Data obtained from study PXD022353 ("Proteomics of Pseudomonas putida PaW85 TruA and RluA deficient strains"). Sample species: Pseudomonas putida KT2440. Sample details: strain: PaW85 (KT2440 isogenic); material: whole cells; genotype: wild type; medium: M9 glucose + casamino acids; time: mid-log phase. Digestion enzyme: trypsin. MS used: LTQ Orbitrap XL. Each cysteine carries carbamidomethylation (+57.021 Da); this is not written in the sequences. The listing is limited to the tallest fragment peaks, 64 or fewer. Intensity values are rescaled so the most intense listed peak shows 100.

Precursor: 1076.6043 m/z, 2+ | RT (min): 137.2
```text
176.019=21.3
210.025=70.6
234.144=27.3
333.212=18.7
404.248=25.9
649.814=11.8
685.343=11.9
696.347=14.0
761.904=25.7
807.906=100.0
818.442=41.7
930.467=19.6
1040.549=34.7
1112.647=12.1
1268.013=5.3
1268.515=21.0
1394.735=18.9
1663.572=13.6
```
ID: IASAAQAVGRDPASVQLLAVSK
ID confidence: 90%
Molecular formula: C93H162N28O30
Mass error: -3.3 ppm
Explained intensity: 39%
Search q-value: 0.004
Protein match: Pyridoxal phosphate homeostasis protein (PP_5094, Q88CT6)
Position in protein: 15-36
Order not shown by the fragments: I1-D11, P12-V15, S21-K22
Fragment assignments: {"234.144": "y2", "333.212": "y3", "404.248": "y4", "1040.549": "b11", "1394.735": "b15", "761.904": "b16²⁺", "818.442": "b17²⁺"}